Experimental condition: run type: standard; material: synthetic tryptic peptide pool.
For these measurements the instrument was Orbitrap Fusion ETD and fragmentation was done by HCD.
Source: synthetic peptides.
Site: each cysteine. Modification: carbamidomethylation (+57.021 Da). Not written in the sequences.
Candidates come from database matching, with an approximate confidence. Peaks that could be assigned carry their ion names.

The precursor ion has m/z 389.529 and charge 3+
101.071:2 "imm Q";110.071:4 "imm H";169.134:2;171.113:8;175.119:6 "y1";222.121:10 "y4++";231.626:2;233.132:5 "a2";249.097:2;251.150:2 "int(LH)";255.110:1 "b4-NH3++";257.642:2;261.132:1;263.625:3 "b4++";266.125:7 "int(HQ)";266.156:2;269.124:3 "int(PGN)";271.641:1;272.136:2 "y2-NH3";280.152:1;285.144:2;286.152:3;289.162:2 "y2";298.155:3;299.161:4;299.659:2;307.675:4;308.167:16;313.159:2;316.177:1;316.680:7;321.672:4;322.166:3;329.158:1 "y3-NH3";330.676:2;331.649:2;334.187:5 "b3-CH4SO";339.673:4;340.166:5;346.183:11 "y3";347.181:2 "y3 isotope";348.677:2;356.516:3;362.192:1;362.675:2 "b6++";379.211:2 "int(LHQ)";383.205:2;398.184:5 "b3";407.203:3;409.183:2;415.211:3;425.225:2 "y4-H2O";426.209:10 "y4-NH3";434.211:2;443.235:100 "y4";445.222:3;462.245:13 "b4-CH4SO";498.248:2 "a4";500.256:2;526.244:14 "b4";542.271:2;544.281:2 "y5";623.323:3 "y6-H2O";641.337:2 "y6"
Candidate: M[Oxidation]LHQPTPGNR
Posterior probability: 0.99
Modified residues: oxidation on M1
Chemical formula: C48H79N17O15S
Calculated mass: 1165.5662 Da
Matched intensity: 67%
Measured neutral mass: 1165.565 Da
Residues whose order the peaks leave open: M1-H3